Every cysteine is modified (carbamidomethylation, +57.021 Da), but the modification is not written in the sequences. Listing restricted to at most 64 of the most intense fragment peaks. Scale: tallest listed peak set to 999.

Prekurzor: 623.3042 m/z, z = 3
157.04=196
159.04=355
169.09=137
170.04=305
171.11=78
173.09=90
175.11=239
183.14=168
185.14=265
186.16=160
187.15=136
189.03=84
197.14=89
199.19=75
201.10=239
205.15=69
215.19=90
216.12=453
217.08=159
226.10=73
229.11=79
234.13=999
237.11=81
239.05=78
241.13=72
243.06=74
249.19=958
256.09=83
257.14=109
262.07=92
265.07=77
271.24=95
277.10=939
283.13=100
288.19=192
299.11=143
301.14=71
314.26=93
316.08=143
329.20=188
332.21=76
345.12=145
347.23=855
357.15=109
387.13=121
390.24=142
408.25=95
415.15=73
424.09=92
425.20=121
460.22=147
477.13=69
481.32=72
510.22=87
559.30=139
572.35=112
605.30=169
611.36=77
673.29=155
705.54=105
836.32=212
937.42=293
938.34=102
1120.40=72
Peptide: WEVSEDGKTYTFHLR [probable]
PTMs: none | Formula: C85H122N22O26 | Calculated monoisotopic mass: 1866.8901 Da | Precursor error: +0.4 ppm | Matched intensity: 21% | Bonds covered: 9 of 14 | Protein: Dipeptide-binding protein (dppA, P23847) | Taxon: Escherichia coli | Neutral mass: 1866.891 Da
Annotation: y1-H2O = 157.04, imm. W = 159.04, y1 = 175.11, y2 = 288.19, b2 = 316.08, a3 = 387.13, b3 = 415.15, y3 = 425.20, y7-H2O^2 = 460.22, y4 = 572.35, y5 = 673.29, y6 = 836.32, y7 = 937.42, y7 iso1 = 938.34

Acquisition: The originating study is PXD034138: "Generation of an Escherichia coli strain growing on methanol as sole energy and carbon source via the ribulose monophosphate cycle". Sample origin: Escherichia coli. The sample: material: cells. The digest was prepared with trypsin. The peptides were measured on Orbitrap Fusion Lumos. Fragment m/z values are accurate only to about 0.5.